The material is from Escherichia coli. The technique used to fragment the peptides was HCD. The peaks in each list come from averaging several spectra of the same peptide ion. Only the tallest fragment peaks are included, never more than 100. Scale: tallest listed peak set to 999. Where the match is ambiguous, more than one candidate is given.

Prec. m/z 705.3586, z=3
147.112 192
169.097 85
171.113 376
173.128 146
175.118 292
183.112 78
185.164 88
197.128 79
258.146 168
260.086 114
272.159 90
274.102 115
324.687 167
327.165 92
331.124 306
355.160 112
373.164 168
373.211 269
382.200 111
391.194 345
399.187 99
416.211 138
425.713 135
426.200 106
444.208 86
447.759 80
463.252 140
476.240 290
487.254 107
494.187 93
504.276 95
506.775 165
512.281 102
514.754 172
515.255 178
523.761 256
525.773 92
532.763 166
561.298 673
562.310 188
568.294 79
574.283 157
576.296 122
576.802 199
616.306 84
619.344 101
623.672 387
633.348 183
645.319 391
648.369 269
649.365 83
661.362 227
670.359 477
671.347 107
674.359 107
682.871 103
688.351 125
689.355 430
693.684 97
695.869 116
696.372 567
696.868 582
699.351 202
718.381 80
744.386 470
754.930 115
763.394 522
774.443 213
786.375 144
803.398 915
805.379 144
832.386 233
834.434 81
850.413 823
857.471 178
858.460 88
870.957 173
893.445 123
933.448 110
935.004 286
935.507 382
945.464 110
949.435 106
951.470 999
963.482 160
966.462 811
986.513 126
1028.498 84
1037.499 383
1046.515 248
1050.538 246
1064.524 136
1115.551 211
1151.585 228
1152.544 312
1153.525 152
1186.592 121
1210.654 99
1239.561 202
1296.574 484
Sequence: EAKGFTSEITVTSN(deam)GKSASAK - fairly high
Modifications: deamidation on N14 | Monoisotopic mass: 2113.0539 Da | Share of listed intensity explained: 25% | From protein: Phosphocarrier protein HPr (ptsH, P0AA04) | Residues: 25-45
What each peak is: 147.11 = y1, 260.09 = internal SN(deam)G, 324.69 = y7^2, 382.20 = y8^2, 463.25 = y5, 476.24 = y10^2, 515.26 = b5-H2O, 523.76 = b10-H2O^2, 525.77 = y11^2, 532.76 = b10^2, 576.30 = y12^2, 616.31 = b6-H2O, 648.37 = y7, 649.37 = y7 M+1, 688.35 = y14-H2O^2, 699.35 = precursor-H2O^3, 763.39 = y8, 832.39 = b8-H2O, 893.45 = y18^2, 945.46 = b9-H2O, 951.47 = y10, 963.48 = b9, 1046.52 = b10-H2O, 1050.54 = y11, 1064.52 = b10, 1151.59 = y12